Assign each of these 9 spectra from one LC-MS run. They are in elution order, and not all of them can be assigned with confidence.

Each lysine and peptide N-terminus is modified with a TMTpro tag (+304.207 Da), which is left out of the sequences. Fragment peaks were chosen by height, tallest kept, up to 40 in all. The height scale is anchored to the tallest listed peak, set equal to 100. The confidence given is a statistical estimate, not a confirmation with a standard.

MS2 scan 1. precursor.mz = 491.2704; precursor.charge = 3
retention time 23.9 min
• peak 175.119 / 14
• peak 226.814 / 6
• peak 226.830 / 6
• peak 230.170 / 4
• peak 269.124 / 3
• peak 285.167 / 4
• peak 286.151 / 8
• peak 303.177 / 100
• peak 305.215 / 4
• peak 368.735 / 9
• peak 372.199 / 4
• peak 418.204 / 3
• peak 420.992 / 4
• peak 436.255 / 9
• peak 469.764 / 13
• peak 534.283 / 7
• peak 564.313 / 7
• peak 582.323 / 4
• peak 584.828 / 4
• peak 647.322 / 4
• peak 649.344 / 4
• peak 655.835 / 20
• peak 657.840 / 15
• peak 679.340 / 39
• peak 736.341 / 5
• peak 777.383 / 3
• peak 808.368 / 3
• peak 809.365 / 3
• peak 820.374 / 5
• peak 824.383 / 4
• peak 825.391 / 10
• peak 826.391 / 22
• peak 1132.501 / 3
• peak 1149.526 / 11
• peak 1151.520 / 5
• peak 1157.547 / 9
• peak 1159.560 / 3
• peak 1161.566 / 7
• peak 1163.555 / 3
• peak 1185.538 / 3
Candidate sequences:
#1 NDSDKER | about even
Measured neutral mass: 1470.789 Da
Ion assignments: 175.12 = y1, 286.15 = y2-H2O, 305.22 = cleaved tag, 368.74 = y3++, 469.76 = y5++, 534.28 = b2, 584.83 = b5++, 649.34 = b6++, 736.34 = b4

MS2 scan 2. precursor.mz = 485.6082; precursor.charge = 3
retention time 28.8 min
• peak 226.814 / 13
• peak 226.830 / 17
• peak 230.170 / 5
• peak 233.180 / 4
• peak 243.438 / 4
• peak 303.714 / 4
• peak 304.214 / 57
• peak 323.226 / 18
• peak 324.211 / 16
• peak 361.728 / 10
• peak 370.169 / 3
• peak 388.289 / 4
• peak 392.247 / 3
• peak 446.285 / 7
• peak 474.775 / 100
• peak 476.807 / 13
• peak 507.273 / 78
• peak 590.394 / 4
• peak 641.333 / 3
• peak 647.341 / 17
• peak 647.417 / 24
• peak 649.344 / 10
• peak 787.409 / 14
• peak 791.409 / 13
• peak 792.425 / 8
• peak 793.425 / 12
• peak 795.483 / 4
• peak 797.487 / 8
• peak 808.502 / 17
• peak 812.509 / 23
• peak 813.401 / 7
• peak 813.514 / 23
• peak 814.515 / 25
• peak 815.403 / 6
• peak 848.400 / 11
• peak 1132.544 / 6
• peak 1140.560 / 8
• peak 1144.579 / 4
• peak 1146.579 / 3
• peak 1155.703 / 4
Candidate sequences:
#1 SDPEDKR | about even
Measured neutral mass: 1453.803 Da
Ion assignments: 304.21 = y2++, 361.73 = y3++, 392.25 = b1, 474.78 = y5++, 507.27 = b2, 590.39 = y2-NH3, 848.40 = b5

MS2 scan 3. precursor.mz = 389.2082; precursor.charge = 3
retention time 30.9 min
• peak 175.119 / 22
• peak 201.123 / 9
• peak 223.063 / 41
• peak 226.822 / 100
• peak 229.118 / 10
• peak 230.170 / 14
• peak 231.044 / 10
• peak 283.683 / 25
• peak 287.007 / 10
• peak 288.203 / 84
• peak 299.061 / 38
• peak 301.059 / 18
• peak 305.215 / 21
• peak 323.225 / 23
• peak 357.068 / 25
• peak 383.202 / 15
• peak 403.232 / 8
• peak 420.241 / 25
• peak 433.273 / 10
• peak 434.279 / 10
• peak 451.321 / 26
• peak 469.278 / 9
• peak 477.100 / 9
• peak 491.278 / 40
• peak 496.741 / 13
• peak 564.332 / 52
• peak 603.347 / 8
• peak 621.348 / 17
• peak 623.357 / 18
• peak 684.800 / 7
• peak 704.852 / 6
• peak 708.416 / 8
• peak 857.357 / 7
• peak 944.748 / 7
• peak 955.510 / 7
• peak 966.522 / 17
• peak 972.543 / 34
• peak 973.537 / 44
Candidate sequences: not identified
Measured neutral mass: 1164.603 Da

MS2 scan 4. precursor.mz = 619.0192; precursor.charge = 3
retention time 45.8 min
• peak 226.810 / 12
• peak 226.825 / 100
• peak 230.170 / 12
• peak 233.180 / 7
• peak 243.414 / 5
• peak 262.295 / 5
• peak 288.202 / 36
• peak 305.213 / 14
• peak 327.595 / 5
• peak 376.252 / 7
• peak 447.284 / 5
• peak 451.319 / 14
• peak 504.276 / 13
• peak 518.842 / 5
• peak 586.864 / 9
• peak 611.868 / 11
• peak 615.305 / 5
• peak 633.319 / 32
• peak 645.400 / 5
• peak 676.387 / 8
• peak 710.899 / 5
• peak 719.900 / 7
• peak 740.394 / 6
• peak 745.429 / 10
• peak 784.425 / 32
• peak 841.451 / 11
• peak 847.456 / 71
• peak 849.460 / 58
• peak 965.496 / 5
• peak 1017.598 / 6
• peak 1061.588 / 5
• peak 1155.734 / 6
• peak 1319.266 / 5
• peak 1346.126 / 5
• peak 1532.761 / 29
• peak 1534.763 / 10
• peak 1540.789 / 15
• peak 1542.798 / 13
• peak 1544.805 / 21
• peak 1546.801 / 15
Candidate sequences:
#1 AEVKADESELR | highly likely
PTMs: only the fixed ones | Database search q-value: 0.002 | Protein match: Bacterial surface antigen (Bd2495, Q6MKB1) | Position in protein: 306-316 | Measured neutral mass: 1854.036 Da
Ion assignments: 288.20 = y2, 305.21 = cleaved tag, 376.25 = b1, 504.28 = y4, 518.84 = b4++, 611.87 = b6++, 615.31 = y5-H2O, 633.32 = y5, 676.39 = b7++, 710.90 = b8-H2O++, 719.90 = b8++, 740.39 = y10++, 784.43 = b9++

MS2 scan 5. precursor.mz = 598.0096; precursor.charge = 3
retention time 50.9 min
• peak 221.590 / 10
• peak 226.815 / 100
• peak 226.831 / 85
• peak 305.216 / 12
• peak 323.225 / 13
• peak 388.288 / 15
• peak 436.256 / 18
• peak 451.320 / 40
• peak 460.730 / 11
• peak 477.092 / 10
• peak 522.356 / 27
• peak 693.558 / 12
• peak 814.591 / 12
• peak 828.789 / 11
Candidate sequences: no peptide assigned
Measured neutral mass: 1791.007 Da

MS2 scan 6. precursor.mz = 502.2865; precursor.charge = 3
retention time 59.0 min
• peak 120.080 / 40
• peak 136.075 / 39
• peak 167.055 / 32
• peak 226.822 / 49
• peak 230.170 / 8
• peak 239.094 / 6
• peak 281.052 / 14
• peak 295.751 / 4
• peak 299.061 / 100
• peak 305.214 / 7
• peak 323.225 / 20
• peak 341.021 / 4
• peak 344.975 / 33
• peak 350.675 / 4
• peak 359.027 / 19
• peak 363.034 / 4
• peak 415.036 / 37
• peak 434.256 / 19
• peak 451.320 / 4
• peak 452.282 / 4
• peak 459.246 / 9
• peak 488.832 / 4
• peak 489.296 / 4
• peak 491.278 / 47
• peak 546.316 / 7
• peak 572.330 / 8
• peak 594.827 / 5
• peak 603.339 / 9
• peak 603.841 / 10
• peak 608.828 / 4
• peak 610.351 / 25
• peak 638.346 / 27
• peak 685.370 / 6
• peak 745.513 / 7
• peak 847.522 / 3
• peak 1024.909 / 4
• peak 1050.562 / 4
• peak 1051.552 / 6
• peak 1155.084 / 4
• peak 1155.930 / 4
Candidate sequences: no reliable match
Measured neutral mass: 1503.838 Da

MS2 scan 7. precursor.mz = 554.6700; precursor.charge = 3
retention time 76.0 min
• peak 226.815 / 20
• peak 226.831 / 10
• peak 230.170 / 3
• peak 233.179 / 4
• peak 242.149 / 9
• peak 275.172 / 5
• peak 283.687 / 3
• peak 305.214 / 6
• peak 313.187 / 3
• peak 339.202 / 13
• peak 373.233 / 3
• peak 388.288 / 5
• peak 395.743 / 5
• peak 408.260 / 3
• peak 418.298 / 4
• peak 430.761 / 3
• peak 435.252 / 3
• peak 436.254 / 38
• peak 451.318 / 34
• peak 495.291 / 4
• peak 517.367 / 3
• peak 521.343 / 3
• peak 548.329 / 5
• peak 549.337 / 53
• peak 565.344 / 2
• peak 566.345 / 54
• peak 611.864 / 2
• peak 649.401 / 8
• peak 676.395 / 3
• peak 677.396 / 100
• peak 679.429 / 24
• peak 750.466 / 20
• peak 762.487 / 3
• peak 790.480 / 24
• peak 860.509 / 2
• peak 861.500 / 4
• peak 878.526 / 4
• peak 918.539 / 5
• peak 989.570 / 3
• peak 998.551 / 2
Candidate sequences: no reliable match
Measured neutral mass: 1660.988 Da

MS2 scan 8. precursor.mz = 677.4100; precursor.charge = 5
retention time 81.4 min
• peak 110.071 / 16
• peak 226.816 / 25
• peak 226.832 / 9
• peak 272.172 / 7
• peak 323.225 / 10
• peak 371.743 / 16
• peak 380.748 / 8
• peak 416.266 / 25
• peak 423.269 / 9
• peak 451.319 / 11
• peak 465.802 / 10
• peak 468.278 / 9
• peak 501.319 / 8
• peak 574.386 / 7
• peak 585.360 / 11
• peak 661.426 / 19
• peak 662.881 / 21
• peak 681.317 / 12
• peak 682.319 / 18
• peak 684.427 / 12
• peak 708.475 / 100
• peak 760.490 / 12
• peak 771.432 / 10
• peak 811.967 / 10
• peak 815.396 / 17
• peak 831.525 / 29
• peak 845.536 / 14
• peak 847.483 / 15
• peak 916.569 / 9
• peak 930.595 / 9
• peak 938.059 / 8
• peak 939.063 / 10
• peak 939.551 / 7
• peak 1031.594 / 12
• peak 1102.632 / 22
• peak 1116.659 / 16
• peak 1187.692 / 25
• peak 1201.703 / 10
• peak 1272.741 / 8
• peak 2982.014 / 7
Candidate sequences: unidentified
Measured neutral mass: 3382.014 Da
A peptide near this m/z would explain some peaks: VGLSVAVADAHPLLIPR/3 at m/z 678.08, with 272.17 = y2, 574.39 = b3, 708.48 = y6, 760.49 = b5, 831.53 = b6, 845.54 = y7, 916.57 = y8, 930.60 = b7, 1031.59 = y9, 1102.63 = y10, 1116.66 = b9, 1187.69 = b10, 1201.70 = y11, 1272.74 = y12

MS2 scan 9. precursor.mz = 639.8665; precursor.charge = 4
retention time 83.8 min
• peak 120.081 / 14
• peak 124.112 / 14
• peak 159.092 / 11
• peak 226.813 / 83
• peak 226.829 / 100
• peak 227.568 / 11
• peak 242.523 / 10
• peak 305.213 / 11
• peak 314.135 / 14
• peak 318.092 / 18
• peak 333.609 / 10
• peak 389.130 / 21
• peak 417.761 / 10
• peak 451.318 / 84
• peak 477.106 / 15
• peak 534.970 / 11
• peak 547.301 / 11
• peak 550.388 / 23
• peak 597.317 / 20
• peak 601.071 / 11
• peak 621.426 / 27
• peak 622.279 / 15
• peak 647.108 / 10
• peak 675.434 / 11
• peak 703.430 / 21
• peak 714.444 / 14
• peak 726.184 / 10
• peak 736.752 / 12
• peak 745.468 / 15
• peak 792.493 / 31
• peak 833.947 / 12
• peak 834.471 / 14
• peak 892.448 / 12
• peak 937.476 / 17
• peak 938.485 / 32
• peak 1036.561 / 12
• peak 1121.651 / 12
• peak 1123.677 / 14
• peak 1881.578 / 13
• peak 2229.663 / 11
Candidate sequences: not identified
Measured neutral mass: 2555.437 Da

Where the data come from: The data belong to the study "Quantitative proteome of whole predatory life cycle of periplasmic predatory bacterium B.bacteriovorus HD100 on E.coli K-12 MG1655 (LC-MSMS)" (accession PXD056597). Organism: Bdellovibrio bacteriovorus HD100. The sample: strain: HD100 and K-12 MG1655; material: cell pellet; genotype: wild type; medium: Ca/HEPES buffer. Proteins were proteolysed with trypsin. Data were collected on Orbitrap Fusion Lumos.